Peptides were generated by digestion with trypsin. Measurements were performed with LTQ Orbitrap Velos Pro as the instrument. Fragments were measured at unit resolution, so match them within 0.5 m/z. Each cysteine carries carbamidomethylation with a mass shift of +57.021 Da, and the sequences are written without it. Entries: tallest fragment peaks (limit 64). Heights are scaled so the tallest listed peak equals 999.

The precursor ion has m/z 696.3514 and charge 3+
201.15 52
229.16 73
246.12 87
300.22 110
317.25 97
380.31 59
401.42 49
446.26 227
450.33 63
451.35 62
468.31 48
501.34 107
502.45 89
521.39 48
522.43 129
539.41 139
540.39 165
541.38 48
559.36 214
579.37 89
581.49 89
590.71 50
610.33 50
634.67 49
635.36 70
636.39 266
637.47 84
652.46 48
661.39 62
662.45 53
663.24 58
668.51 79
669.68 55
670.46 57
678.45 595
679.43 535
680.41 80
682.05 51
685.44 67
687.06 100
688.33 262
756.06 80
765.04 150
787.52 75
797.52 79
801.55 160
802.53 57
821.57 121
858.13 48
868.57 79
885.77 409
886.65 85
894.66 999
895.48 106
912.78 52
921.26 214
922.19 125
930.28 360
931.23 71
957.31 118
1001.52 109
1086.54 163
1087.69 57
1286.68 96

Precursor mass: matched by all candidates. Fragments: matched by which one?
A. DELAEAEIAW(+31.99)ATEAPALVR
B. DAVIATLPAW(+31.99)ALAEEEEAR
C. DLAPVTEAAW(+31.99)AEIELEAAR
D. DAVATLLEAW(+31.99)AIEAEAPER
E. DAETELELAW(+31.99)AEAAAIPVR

DLAPVTEAAW(+31.99)AEIELEAAR, candidate C. b and y ions matched to peaks: 2 for A, 2 for B, 18 for C, 5 for D and 1 for E.

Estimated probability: 90%
Peak annotations: 894.66 y16²⁺; 885.77 b16²⁺ or y16-H2O²⁺; 930.28 y17²⁺; 688.33 y6; 446.26 y4; 559.36 y5; 1086.54 b10; 801.55 y7; 765.04 b14²⁺; 821.57 b15²⁺; 957.31 b18²⁺; 300.22 b3; 1001.52 y9; 501.34 y9²⁺; 317.25 y3; 1286.68 b12; 579.37 b6-H2O or b11²⁺; 246.12 y2; 756.06 b14-H2O²⁺; 797.52 b8; 868.57 b9; 787.52 y14-H2O²⁺; 1087.69 b10 M+1; 802.53 y7 M+1; 670.46 y6-H2O; 201.15 a2; 610.33 y10²⁺; 401.42 y7²⁺; 468.31 a5